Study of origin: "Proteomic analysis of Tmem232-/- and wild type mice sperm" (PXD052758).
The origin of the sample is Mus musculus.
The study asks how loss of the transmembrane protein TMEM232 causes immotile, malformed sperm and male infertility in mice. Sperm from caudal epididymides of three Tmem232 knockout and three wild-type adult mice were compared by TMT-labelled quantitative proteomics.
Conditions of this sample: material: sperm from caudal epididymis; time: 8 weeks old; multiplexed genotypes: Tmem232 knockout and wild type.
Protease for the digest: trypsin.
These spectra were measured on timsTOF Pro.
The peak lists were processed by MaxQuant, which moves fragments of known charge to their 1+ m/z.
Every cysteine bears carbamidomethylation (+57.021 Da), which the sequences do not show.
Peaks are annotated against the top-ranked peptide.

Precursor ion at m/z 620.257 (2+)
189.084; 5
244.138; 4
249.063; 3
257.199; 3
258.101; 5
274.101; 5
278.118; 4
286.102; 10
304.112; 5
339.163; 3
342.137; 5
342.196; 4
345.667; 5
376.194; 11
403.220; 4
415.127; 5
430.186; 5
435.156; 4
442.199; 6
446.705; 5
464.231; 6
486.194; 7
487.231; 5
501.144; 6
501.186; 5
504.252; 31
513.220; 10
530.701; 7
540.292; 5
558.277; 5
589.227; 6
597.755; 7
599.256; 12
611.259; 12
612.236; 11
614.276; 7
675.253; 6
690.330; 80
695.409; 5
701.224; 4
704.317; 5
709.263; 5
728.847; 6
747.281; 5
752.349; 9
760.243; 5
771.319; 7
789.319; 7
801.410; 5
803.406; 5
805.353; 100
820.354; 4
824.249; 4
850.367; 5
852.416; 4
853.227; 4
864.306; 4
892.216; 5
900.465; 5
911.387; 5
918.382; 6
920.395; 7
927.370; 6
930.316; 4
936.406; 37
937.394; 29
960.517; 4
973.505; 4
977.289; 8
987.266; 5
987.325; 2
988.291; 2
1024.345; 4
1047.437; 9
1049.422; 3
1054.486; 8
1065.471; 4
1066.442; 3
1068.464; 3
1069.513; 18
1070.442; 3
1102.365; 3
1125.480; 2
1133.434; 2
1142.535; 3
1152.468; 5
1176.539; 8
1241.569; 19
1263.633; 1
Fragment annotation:
* 244.138 = y2-H2O
* 286.102 = b3-H2O
* 304.112 = b3
* 345.667 = y5^2+
* 376.194 = y3
* 435.156 = b4
* 487.231 = y4-NH3
* 504.252 = y4
* 611.259 = parent-H2O^2+
* 690.330 = y5
* 805.353 = y6
* 864.306 = b7
* 918.382 = y7-H2O
* 936.406 = y7
* 1047.437 = y8-H2O
* 1152.468 = y9
Rank 1: SSEMDWQNSR
Est. probability: 99%
Modifications: none
Molecular formula: C49H74N16O20S
Bonds covered: 6 of 9
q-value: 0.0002
Protein match: Sperm axonemal maintenance protein CFAP97D1 (Cfap97d1, Q9DAN9)
Species: Mus musculus